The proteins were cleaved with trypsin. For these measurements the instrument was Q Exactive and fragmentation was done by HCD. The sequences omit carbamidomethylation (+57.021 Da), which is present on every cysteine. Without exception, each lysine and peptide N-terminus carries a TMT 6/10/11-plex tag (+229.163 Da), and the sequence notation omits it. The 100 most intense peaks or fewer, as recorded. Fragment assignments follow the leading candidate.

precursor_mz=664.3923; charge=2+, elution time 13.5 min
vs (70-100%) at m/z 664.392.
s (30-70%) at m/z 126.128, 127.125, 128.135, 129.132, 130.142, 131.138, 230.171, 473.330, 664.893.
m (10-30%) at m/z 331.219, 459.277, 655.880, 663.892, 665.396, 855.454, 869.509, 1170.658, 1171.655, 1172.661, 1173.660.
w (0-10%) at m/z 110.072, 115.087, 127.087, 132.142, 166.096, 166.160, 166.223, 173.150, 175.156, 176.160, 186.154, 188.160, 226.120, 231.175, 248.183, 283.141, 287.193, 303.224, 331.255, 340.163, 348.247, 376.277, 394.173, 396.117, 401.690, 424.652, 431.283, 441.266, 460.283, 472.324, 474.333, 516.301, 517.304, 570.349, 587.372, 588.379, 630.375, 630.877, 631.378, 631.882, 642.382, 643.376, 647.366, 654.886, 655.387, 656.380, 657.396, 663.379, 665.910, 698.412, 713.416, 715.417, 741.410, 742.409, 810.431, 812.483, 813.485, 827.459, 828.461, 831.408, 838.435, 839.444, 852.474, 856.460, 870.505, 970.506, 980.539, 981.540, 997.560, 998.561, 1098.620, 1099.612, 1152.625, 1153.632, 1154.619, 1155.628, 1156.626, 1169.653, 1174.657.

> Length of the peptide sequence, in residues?
The peptide is 8 residues long.

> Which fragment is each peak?
ion	m/z
y1+	376.277
y2+	473.330
y3+	587.372
y5+	812.483
y6+	869.509
y7+	997.560
b1+	331.219
b2+	459.277
b3+	516.301
b5+	741.410
b6+	855.454
y3-NH3+	570.349
y4-NH3+	698.412
y6-NH3+	852.474
y7-NH3+	980.539
b2-H2O+	441.266
a1+	303.224
a2+	431.283
a5+	713.416
a6+	827.459
p-H2O++	655.387
p-NH3++	655.880
p++	664.392
int PQ	226.120
int QGP	283.141
int PQN	340.163
tag ion	230.171
reporter	126.128
reporter	127.125
reporter	128.135
reporter	129.132
reporter	130.142
reporter	131.138
reporter M+1	132.142
tag ion M+1	231.175
b2+ M+1	460.283
y2+ M+1	474.333
b3+ M+1	517.304
y3+ M+1	588.379
p-NH3++ M+1	656.380
p++ M+1	664.893
p++ M+2	665.396
b5+ M+1	742.409
y5+ M+1	813.485
a6+ M+1	828.461
b6+ M+1	856.460
y6+ M+1	870.505
y7-NH3+ M+1	981.540
y7+ M+1	998.561

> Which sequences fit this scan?
TQGPQNPK, very strong

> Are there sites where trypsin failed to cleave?
None present.

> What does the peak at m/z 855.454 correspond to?
m/z 855.454, ion b6+, the first 6 residues (TQGPQN), charge 1+.

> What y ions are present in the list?
y1, y2, y3, y5, y6 and y7.

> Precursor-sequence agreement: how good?
Theoretical m/z = 664.3903, thus error = +2.9 ppm.